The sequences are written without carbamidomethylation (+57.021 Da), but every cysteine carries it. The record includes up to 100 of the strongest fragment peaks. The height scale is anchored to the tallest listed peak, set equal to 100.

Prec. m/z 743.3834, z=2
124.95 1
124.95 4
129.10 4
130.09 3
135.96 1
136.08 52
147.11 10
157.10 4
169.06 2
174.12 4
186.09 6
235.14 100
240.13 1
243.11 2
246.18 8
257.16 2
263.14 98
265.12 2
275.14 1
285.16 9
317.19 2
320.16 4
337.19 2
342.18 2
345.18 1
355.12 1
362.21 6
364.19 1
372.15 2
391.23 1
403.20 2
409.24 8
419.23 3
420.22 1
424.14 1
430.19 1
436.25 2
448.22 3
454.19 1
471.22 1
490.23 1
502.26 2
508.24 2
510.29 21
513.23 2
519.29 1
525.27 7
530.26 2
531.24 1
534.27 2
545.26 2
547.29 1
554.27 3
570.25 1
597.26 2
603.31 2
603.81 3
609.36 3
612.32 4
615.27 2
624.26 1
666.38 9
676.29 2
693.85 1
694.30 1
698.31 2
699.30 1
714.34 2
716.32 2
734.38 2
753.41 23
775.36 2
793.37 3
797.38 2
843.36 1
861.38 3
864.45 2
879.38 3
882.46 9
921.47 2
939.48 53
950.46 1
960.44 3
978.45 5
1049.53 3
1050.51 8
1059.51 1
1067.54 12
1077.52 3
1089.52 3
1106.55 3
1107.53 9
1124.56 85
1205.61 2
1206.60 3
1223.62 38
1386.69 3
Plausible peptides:
* VYVGQGESGVTYVK [99%]
Mods: none
Elemental formula: C67H104N16O22
Calculated monoisotopic mass: 1484.7511 Da
Error: +0.8 ppm
Explained intensity: 89%
Bonds covered: 13 of 13
Observed mass: 1484.752 Da
Stretches of unproven order: none
Fragment ions:
y1-H2O 129.10
y1-NH3 130.09
Imm-Y 136.08
y1 147.11
int. VG 157.10
int. GQ 186.09
a2 235.14
int. GQG 243.11
y2 246.18
b2 263.14
int. TY 265.12
int. VGQ 285.16
int. YVG 320.16
int. VGQG 342.18
int. SGVT 345.18
b3 362.21
int. VTY 364.19
int. GQGE 372.15
y3-H2O 391.23
y3 409.24
b4 419.23
int. YVGQ 448.22
y4 510.29
a5 519.29
y10-H2O(2+) 525.27
b5-NH3 530.26
y10(2+) 534.27
b5 547.29
y11-NH3(2+) 554.27
y12-H2O(2+) 603.31
y12-NH3(2+) 603.81
y5 609.36
y12(2+) 612.32
y6 666.38
y13(2+) 693.85
b7-NH3 716.32
parent-H2O(2+) 734.38
y7 753.41
y8-H2O 864.45
y8 882.46
y9-H2O 921.47
y9 939.48
y10-H2O 1049.53
y10-NH3 1050.51
b11-H2O 1059.51
y10 1067.54
b11 1077.52
y11-H2O 1106.55
y11-NH3 1107.53
y11 1124.56
y12-H2O 1205.61
y12-NH3 1206.60
y12 1223.62
y13 1386.69

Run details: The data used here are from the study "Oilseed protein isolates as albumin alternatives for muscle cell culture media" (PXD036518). Proteins were digested with trypsin. The spectra come from Orbitrap Exploris 480, and fragmentation was by HCD.